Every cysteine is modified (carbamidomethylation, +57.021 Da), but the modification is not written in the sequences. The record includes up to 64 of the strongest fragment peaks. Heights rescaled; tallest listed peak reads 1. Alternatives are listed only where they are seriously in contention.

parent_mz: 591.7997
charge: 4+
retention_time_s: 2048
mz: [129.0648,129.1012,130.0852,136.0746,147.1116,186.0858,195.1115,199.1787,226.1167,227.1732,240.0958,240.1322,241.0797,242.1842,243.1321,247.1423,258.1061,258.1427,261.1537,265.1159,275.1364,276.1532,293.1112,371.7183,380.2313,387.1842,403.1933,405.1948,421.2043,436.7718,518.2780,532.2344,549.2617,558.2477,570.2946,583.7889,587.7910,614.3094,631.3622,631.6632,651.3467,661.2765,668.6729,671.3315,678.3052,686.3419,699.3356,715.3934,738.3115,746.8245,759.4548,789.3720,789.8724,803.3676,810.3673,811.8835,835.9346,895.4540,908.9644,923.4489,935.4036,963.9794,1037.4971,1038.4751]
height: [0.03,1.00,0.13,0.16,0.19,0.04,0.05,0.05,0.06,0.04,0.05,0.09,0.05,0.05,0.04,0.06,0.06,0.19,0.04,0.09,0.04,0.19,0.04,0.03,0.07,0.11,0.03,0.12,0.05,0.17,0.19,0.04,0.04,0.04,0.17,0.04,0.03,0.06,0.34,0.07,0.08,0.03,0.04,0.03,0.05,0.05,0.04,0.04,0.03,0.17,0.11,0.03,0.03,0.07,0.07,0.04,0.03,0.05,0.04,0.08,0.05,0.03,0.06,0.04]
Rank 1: KYEQEQEKGQEDLKIIEEK
P(correct): 99%
PTMs: none
Calculated mass: 2363.1856 Da
Precursor mass error: -6.7 ppm
Source protein: Translation initiation factor IF-2, mitochondrial (MTIF2, P46199)
Protein's organism: Homo sapiens
Measured neutral mass: 2363.170 Da
Assignments:
* 129.1012 = y1-H2O
* 130.0852 = y1-NH3
* 136.0746 = imm Y
* 147.1116 = y1
* 186.0858 = internal GQ
* 199.1787 = internal II-CO
* 227.1732 = internal II
* 240.0958 = internal EQ-H2O
* 242.1842 = internal LK
* 243.1321 = internal IE
* 258.1061 = internal EQ
* 258.1427 = y2-H2O
* 265.1159 = internal YE-CO
* 275.1364 = b4^2+
* 276.1532 = y2
* 293.1112 = internal YE
* 371.7183 = y6-NH3^2+
* 380.2313 = y6^2+
* 387.1842 = y3-H2O
* 403.1933 = b3-H2O
* 405.1948 = y3
* 421.2043 = b3
* 436.7718 = y7^2+
* 518.2780 = y4
* 532.2344 = b4-NH3
* 549.2617 = b4
* 631.3622 = y5
* 651.3467 = y11^2+
* 661.2765 = b5-NH3
* 678.3052 = b5
* 715.3934 = y12^2+
* 738.3115 = b12-NH3^2+
* 746.8245 = b12^2+
* 759.4548 = y6
* 803.3676 = b13^2+
* 935.4036 = b7
* 963.9794 = y16-NH3^2+

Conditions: Sample: Homo sapiens. Sample details: clinical group: histologically normal; time: fetal; material: liver; extract: basic reversed-phase peptide fractionation; method: basic reversed-phase fractionation, LTQ Orbitrap Elite; fraction: 04. Protease used: trypsin. These are HCD spectra.